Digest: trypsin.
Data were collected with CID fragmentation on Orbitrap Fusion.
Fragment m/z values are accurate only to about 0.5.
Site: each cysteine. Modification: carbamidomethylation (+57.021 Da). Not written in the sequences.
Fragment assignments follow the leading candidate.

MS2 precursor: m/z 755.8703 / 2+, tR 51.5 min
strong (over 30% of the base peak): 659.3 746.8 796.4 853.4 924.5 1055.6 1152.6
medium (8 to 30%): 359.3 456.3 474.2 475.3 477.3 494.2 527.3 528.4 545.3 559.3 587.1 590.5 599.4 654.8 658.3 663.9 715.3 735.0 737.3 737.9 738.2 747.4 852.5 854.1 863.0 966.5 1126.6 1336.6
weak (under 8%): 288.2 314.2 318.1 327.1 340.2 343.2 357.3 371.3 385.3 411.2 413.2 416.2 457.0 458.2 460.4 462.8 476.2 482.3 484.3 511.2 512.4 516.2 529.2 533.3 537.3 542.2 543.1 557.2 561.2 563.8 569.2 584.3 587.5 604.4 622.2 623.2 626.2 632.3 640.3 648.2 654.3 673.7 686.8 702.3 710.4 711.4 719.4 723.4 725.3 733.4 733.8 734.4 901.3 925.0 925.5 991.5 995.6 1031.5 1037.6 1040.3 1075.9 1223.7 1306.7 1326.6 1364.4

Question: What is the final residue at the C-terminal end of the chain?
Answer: R = arginine.

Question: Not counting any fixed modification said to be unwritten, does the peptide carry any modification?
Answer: No, there is none to report.

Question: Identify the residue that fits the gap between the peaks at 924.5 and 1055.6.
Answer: Difference 131.1, in line with methionine (M) (residue mass 131.0).

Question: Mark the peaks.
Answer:
  288.2 y2
  359.3 y3
  474.2 y4
  545.3 y5
  659.3 y6
  796.4 y7
  853.4 y8
  924.5 y9
  1055.6 y10
  1126.6 y11
  563.8 y11^2+
  599.4 y12^2+
  1326.6 y13
  663.9 y13^2+
  314.2 b3
  385.3 b4
  456.3 b5
  658.3 b7
  715.3 b8
  852.5 b9
  966.5 b10
  1152.6 b12
  1223.7 b13
  1336.6 b14
  527.3 y5-H2O
  590.5 y12-H2O^2+
  654.8 y13-H2O^2+
  640.3 b7-H2O
  357.3 a4
  559.3 a6
  746.8 p-H2O^2+

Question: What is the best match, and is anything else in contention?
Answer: ALEAAMAGHNADALR
Estimated probability: 0.99

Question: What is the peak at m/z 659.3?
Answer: Assignment for m/z 659.3: y6, i.e. the last 6 residues (NADALR), charge 1+.

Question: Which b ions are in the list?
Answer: b3, b4, b5, b7, b8, b9, b10, b12, b13 and b14.

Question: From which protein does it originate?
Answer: Uncharacterized protein (AB1Y20_002799, A0AB34JA02), residues 815 to 829.

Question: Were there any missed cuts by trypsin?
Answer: No missed cleavages.